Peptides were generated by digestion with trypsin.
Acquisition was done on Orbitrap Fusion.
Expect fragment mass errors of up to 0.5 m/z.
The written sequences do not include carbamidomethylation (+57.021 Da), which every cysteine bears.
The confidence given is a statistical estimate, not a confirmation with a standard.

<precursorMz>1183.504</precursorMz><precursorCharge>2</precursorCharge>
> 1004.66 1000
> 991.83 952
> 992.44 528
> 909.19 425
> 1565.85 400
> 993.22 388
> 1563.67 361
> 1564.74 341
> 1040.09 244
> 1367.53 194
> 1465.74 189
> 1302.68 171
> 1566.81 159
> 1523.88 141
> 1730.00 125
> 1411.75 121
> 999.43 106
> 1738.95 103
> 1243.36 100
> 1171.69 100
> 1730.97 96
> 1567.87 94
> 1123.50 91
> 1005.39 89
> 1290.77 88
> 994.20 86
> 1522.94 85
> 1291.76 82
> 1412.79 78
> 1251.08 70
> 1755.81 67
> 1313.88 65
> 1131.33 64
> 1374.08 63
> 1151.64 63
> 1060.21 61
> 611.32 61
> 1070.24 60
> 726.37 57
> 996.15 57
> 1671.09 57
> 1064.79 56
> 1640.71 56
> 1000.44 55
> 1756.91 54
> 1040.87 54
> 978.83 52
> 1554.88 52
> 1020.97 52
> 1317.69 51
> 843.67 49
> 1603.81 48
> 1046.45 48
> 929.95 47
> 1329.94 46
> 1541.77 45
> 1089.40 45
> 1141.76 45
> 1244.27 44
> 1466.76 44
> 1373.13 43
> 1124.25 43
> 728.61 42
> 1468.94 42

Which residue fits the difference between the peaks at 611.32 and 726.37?
The spacing of 115.05 matches aspartate (D), whose residue mass is 115.03.

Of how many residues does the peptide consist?
It has 22 residues.

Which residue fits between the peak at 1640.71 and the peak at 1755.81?
The gap equals 115.10 and corresponds to aspartate (D), which has a residue mass of 115.03.

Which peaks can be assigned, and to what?
611.32 y5
726.37 y6 +D
999.43 y9 +SSV
1171.69 y11 +GD
1302.68 y12 +M
1465.74 y13 +Y
1738.95 y15 +CI
1004.66 y18 2+ +PGD
1040.09 y19 2+ +A
1367.53 b13
1541.77 b15 +SS
1640.71 b16 +V
1755.81 b17 +D
1046.45 b10-H2O
1523.88 b15-H2O
1000.44 y9 isotope
1466.76 y13 isotope
1756.91 b17 isotope

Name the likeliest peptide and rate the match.
MGVAPGDCIYMGDSSVDYETAK
Reliability: near certain

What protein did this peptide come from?
HAD-IA family hydrolase (PTZ04_14890, A0ABT5URG0), residues 167 to 188; number of other genes with the same peptide: 2.

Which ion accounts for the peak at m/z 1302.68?
Ion: y12. m/z: 1302.68. Corresponds to the last 12 residues (MGDSSVDYETAK), charge 1+.

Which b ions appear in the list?
b13, b15, b16 and b17.

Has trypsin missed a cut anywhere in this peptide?
None were missed.